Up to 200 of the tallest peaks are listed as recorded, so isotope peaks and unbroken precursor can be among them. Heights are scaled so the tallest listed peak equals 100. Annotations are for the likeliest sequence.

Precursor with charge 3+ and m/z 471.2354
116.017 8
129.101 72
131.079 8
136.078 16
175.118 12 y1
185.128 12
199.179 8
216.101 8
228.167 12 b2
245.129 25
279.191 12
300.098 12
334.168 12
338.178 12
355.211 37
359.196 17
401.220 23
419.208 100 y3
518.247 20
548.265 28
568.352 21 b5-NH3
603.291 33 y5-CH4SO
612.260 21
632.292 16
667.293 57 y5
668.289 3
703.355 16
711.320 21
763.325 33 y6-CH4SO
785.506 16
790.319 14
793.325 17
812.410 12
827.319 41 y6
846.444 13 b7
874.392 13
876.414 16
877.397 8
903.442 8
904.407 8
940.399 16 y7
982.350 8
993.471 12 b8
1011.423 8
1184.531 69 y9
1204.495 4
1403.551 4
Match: VKPFIC(+57.02)TM(+15.99)PM(+15.99)R (99%)
Mods: carbamidomethylation on C6, oxidation on M8 and oxidation on M10
Molecular formula: C61H102N16O16S3
Precursor error: +1.5 ppm
Protein match: Cilia and flagella associated protein 20 (CFAP20, A0A8D1E1B5)
Position in protein: 114-124
Protein's organism: Sus scrofa

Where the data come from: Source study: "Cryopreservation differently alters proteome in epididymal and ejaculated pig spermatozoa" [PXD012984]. The biological material was derived from Sus scrofa domesticus. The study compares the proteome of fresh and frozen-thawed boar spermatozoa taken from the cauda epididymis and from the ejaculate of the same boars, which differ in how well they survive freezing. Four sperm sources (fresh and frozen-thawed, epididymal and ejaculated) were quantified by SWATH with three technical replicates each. Sample conditions: material: spermatozoa. Peptides were produced with trypsin as the protease. Spectra were acquired on TripleTOF 5600.